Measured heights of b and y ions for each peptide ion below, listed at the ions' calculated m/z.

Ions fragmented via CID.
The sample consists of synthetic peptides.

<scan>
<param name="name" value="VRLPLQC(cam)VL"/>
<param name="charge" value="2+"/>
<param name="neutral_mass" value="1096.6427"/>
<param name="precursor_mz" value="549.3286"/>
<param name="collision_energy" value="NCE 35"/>
<productMz>231.17 256.18 369.26 391.20 434.25 466.31 483.78 519.26 579.40 707.46 729.40 842.48 867.49 966.56</productMz>
<intensity>3 6 7 12 17 1 100 4 5 16 6 12 9 6</intensity>
<ann>"y2" "b2" "b3" "y3" "b7^2" "b4" "b8^2" "y4" "b5" "b6" "y6" "y7" "b7" "b8"</ann>
</scan>

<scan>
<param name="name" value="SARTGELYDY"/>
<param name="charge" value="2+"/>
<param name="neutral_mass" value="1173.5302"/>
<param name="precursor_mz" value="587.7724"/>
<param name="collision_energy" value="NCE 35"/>
<productMz>182.08 237.13 297.11 315.18 358.19 416.23 439.72 460.17 473.25 497.24 508.74 544.26 573.26 602.29 702.30 715.37 759.32 860.37 878.44 993.46 1016.47</productMz>
<intensity>13 2 38 5 1 4 9 19 6 100 18 12 25 17 2 44 14 7 82 48 8</intensity>
<ann>"y1" "b5^2" "y2" "b3" "b7^2" "b4" "b8^2" "y3" "b5" "b9^2" "y8^2" "y9^2" "y4" "b6" "y5" "b7" "y6" "y7" "b8" "b9" "y8"</ann>
</scan>

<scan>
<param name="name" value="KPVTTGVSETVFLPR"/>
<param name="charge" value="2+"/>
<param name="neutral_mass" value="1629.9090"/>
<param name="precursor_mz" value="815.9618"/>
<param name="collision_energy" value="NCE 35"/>
<productMz>272.17 325.22 385.26 426.27 474.76 527.32 532.32 550.30 584.34 603.33 631.39 653.85 683.41 703.39 728.91 732.44 751.91 770.44 861.48 899.48 948.51 1000.53 1047.58 1099.60 1104.60 1205.65 1246.67 1306.70 1359.75 1405.77 1456.80 1502.82</productMz>
<intensity>14 9 10 8 1 14 22 1 8 1 13 1 32 6 1 30 31 8 18 13 95 4 23 9 77 52 12 100 19 30 3 25</intensity>
<ann>"y2" "b3" "y3" "b4" "y8^2" "b5" "y4" "b11^2" "b6" "y11^2" "y5" "y12^2" "b7" "y13^2" "b14^2" "y6" "y14^2" "b8" "y7" "b9" "y8" "b10" "y9" "b11" "y10" "y11" "b12" "y12" "b13" "y13" "b14" "y14"</ann>
</scan>

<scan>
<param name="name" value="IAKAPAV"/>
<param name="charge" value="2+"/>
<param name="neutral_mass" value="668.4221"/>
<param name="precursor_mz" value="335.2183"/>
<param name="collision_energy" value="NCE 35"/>
<productMz>118.09 185.13 189.12 241.16 276.68 286.18 313.22 357.21 384.26 481.31 485.31 552.35 556.35</productMz>
<intensity>19 38 3 2 17 6 2 4 4 3 100 61 70</intensity>
<ann>"y1" "b2" "y2" "b5^2" "b6^2" "y3" "b3" "y4" "b4" "b5" "y5" "b6" "y6"</ann>
</scan>

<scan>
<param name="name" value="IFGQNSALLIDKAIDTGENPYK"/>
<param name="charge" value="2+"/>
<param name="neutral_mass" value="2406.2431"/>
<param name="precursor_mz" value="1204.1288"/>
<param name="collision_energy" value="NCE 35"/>
<productMz>407.23 446.24 521.27 560.28 647.31 650.31 650.87 675.83 686.39 707.34 718.35 800.44 808.38 831.44 845.46 850.96 879.48 923.41 924.49 944.00 944.52 981.51 1001.02 1036.49 1045.54 1049.54 1057.60 1074.05 1107.53 1131.08 1147.59 1172.63 1235.63 1300.73 1350.65 1371.76 1463.74 1484.85 1576.82 1599.87 1689.91 1700.92 1760.94 1847.97 1886.99</productMz>
<intensity>14 3 21 4 3 3 3 8 2 14 4 2 100 13 1 2 2 37 32 3 16 11 4 22 5 1 18 33 34 4 2 32 55 3 52 18 43 21 27 48 12 3 7 2 7</intensity>
<ann>"y3" "b4" "y4" "b5" "b6" "y5" "b12^2" "y12^2" "b13^2" "y6" "b7" "b15^2" "y7" "b8" "y15^2" "b16^2" "b17^2" "y8" "y17^2" "b18^2" "b9" "y18^2" "b19^2" "y9" "y19^2" "b20^2" "b10" "y20^2" "y10" "b21^2" "y21^2" "b11" "y11" "b12" "y12" "b13" "y13" "b14" "y14" "b15" "y15" "b16" "y16" "y17" "b18"</ann>
</scan>

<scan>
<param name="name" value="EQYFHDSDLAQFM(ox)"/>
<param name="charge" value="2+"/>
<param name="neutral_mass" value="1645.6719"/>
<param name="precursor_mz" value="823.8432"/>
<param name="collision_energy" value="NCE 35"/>
<productMz>258.11 313.12 421.17 441.18 512.22 568.24 603.76 625.30 667.79 695.29 705.30 740.33 741.32 759.32 907.36 942.39 1022.39 1079.45 1135.47 1206.51 1226.51 1334.56 1389.58 1481.63</productMz>
<intensity>3 82 1 37 48 2 4 15 26 6 6 6 70 1 7 3 18 7 76 84 6 100 6 25</intensity>
<ann>"b2" "y2" "b3" "y3" "y4" "b4" "b10^2" "y5" "b11^2" "y11^2" "b5" "y6" "b12^2" "y12^2" "b7" "y8" "b8" "y9" "b9" "b10" "y10" "b11" "y11" "b12"</ann>
</scan>

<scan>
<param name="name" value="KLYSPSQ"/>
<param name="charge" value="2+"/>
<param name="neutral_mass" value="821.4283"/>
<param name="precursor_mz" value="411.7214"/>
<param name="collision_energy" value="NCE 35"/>
<productMz>147.08 234.11 242.19 246.64 295.17 331.16 338.69 405.25 418.19 492.28 581.26 589.33 676.37 694.34</productMz>
<intensity>30 16 14 4 3 67 6 100 54 63 24 20 82 6</intensity>
<ann>"y1" "y2" "b2" "b4^2" "b5^2" "y3" "b6^2" "b3" "y4" "b4" "y5" "b5" "b6" "y6"</ann>
</scan>

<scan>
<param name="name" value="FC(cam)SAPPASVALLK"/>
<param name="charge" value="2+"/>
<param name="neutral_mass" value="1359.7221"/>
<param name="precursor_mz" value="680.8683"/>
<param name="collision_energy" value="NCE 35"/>
<productMz>308.11 395.14 444.32 448.28 466.18 563.23 630.42 798.51 895.56 917.42 966.60 1053.63 1101.54 1214.62</productMz>
<intensity>18 5 1 29 16 1 1 5 100 1 10 50 1 2</intensity>
<ann>"b2" "b3" "y4" "y9^2" "b4" "b5" "y6" "y8" "y9" "b9" "y10" "y11" "b11" "b12"</ann>
</scan>

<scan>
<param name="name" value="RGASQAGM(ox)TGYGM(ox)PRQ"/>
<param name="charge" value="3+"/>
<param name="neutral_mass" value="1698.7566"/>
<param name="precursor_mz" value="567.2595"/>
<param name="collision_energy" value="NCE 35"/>
<productMz>274.14 286.15 303.18 314.66 372.20 384.18 388.18 400.23 412.69 438.70 463.21 467.21 500.26 536.73 547.27 548.75 571.29 577.26 600.76 604.29 628.32 650.77 767.35 775.35 777.35 824.37 876.40 925.42 933.42 1096.48</productMz>
<intensity>2 2 5 3 1 17 15 83 14 19 20 31 11 9 14 72 5 6 5 100 13 63 40 10 23 22 7 12 12 4</intensity>
<ann>"y4^2" "b6^2" "y2" "b7^2" "b4" "y6^2" "b8^2" "y3" "y7^2" "b9^2" "y8^2" "b10^2" "b5" "y9^2" "y4" "b11^2" "b6" "b12^2" "y11^2" "y5" "b7" "b13^2" "y6" "b8" "b15^2" "y7" "b9" "y8" "b10" "b11"</ann>
</scan>

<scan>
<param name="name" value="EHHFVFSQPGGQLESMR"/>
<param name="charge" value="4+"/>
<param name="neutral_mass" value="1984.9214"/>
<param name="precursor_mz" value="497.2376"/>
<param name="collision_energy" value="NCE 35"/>
<productMz>175.12 261.62 306.16 318.16 325.66 370.51 382.19 389.52 393.19 399.19 408.52 410.70 442.71 451.21 487.74 488.91 506.74 522.23 531.92 551.24 555.26 560.93 573.95 583.77 595.29 604.61 612.28 635.32 650.30 668.82 676.31 732.85 763.38 797.37 820.40</productMz>
<intensity>2 2 3 17 2 3 8 16 22 2 24 8 3 41 22 57 40 63 21 2 3 4 3 23 2 3 17 37 1 5 100 15 3 2 5</intensity>
<ann>"y1" "y4^2" "y2" "y5^2" "b5^2" "b9^3" "y6^2" "b10^3" "y3" "b6^2" "b11^3" "y7^2" "b7^2" "b12^3" "y9^2" "b13^3" "b8^2" "y4" "b14^3" "b4" "b9^2" "b15^3" "y15^3" "b10^2" "y11^2" "b16^3" "b11^2" "y5" "b5" "y12^2" "b12^2" "b13^2" "y6" "b6" "y7"</ann>
</scan>

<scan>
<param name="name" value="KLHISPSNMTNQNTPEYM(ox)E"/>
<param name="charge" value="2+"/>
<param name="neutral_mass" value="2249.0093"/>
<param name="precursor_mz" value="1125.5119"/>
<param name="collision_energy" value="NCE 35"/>
<productMz>379.25 458.16 492.33 579.36 587.20 676.41 684.25 733.36 763.45 783.89 785.30 832.41 877.49 896.94 899.35 978.47 1004.92 1008.53 1027.40 1051.99 1061.46 1109.58 1141.45 1223.62 1242.49 1351.68 1373.53 1465.72 1487.58 1566.77 1574.61 1671.66 1758.69 1792.86 1871.78 1955.93</productMz>
<intensity>2 9 10 12 2 2 81 2 2 3 16 2 10 12 5 38 1 15 6 40 6 11 3 19 6 20 2 27 2 100 1 19 18 10 4 2</intensity>
<ann>"b3" "y3" "b4" "b5" "y4" "b6" "y5" "b13^2" "b7" "b14^2" "y6" "b15^2" "b8" "b16^2" "y7" "b17^2" "y17^2" "b9" "y8" "b18^2" "y18^2" "b10" "y9" "b11" "y10" "b12" "y11" "b13" "y12" "b14" "y13" "y14" "y15" "b16" "y16" "b17"</ann>
</scan>

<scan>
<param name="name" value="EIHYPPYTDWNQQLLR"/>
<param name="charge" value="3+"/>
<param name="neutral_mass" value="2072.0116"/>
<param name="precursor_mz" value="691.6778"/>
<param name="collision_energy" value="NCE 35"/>
<productMz>288.20 320.66 329.21 369.18 380.19 386.23 401.29 450.72 479.27 501.24 529.35 536.78 543.26 558.75 587.30 640.31 651.79 657.40 668.84 708.81 717.36 737.36 765.89 771.45 772.84 836.87 847.42 893.42 900.43 915.95 949.96 957.53 972.49 1001.47 1072.55 1116.50 1173.60 1302.58 1416.62</productMz>
<intensity>27 2 4 3 2 9 29 2 24 10 38 14 6 19 17 6 24 34 6 19 2 2 6 48 38 15 2 56 17 5 100 12 2 9 9 16 3 4 1</intensity>
<ann>"y2" "b5^2" "y5^2" "b6^2" "b3" "y6^2" "y3" "b7^2" "y7^2" "b8^2" "y4" "y8^2" "b4" "b9^2" "y9^2" "b5" "b10^2" "y5" "y10^2" "b11^2" "y11^2" "b6" "y12^2" "y6" "b12^2" "b13^2" "y13^2" "b14^2" "b7" "y14^2" "b15^2" "y7" "y15^2" "b8" "y8" "b9" "y9" "b10" "b11"</ann>
</scan>